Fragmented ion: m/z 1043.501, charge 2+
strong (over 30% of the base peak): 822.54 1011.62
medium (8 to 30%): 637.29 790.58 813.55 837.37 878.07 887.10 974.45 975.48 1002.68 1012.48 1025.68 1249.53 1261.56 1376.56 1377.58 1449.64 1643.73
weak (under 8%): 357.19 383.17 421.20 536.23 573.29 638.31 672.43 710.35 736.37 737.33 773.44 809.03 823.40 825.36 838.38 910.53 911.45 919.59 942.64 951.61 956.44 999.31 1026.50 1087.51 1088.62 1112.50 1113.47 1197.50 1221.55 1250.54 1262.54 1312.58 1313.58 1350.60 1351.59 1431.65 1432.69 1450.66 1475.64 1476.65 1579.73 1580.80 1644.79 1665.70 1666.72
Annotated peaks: none made
Sequence: unknown

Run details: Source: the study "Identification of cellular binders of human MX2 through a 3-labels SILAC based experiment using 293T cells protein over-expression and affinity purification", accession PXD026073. Species: Homo sapiens. Experimental condition: strain: 293T; material: cell lysate; extract: streptavidin affinity purification. The proteins had been digested by trypsin. Instrument = LTQ Orbitrap Velos. Fragment m/z values are accurate only to about 0.5.